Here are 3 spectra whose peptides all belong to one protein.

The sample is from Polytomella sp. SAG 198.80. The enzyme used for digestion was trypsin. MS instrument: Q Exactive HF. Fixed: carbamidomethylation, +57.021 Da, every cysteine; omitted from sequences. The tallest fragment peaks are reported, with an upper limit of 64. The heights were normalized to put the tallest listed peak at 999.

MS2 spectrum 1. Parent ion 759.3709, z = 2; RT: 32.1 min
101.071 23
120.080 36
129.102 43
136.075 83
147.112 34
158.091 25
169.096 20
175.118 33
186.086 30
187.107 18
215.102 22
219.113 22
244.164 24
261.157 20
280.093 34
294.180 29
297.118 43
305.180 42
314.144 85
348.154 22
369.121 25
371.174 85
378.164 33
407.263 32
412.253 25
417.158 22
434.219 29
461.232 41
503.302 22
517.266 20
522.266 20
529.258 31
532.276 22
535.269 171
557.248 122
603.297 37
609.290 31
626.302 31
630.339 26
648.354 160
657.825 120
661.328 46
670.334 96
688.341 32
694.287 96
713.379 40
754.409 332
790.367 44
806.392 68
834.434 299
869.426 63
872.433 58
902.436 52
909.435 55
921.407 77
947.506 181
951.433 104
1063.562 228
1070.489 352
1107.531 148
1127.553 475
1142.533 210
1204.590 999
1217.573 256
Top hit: NAQPCLWLTETGK
Match confidence: confident, 99%
Fragment assignments: 101.071 imm(Q) | 129.102 y1-H2O | 147.112 y1 | 158.091 a2 | 186.086 b2 | 187.107 y2-NH3 | 297.118 b3-NH3 | 305.180 y3 | 314.144 b3 | 371.174 internal PCL | 434.219 y4 | 517.266 y5-H2O | 535.269 y5 | 557.248 internal PCLW | 630.339 y6-H2O | 648.354 y6 | 657.825 y11-H2O²⁺ | 670.334 internal PCLWL | 834.434 y7 | 947.506 y8 | 1107.531 y9 | 1204.590 y10

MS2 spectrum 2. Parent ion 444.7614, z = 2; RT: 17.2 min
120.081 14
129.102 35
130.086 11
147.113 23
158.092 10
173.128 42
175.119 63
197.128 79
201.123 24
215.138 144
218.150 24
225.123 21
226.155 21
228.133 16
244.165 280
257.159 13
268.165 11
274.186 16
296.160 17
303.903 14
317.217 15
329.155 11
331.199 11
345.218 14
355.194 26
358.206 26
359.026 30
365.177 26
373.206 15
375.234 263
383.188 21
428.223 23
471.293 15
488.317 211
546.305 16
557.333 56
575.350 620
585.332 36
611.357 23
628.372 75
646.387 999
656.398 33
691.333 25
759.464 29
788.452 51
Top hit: ELASITVR
Match confidence: confident, 99%
Fragment assignments: 158.092 y1-NH3 | 173.128 internal SI-CO | 175.119 y1 | 201.123 internal SI | 215.138 a2 | 225.123 b2-H2O | 257.159 y2-NH3 | 274.186 y2 | 296.160 b3-H2O | 358.206 y3-NH3 | 373.206 internal ASIT | 375.234 y3 | 383.188 b4-H2O | 471.293 y4-NH3 | 488.317 y4 | 557.333 y5-H2O | 575.350 y5 | 628.372 y6-H2O | 646.387 y6 | 759.464 y7

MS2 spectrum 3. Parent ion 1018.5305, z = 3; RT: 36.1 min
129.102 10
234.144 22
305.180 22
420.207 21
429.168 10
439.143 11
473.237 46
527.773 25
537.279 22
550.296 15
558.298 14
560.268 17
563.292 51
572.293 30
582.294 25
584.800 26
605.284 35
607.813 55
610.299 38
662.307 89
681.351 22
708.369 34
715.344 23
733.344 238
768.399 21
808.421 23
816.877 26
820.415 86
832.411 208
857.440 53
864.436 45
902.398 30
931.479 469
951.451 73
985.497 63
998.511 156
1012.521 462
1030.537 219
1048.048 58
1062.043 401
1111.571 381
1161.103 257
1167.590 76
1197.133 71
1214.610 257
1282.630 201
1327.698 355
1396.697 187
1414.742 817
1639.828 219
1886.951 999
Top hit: VYNAGRPVQSAALSPIFDHVVVAGGQDASK
Match confidence: confident, 99%
Fragment assignments: 129.102 y1-H2O | 234.144 y2 | 305.180 y3 | 420.207 y4 | 473.237 internal PIFD | 527.773 b10-H2O²⁺ | 563.292 b11-H2O²⁺ | 572.293 b11²⁺ | 605.284 y6 | 607.813 b12²⁺ | 662.307 y7 | 715.344 y14²⁺ | 733.344 y8 | 820.415 y16²⁺ | 832.411 y9 | 857.440 b8 | 931.479 y10 | 985.497 b9 | 1012.521 b19²⁺ | 1030.537 y11 | 1062.043 b20²⁺ | 1111.571 b21²⁺ | 1161.103 b22²⁺ | 1167.590 y12 | 1197.133 y24²⁺ | 1214.610 b12 | 1282.630 y13 | 1327.698 b13 | 1396.697 b14-H2O | 1414.742 b14 | 1639.828 y16 | 1886.951 b18

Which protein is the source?
Eukaryotic translation initiation factor 3 subunit I (PPAR00522_LOCUS12993, A0A7S0V0Y0, Polytomella parva).

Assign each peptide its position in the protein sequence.
NAQPCLWLTETGK (31-43), ELASITVR (86-93), VYNAGRPVQSAALSPIFDHVVVAGGQDASK (233-262).

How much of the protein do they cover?
Residue count: 51 covered of 333 total (15%).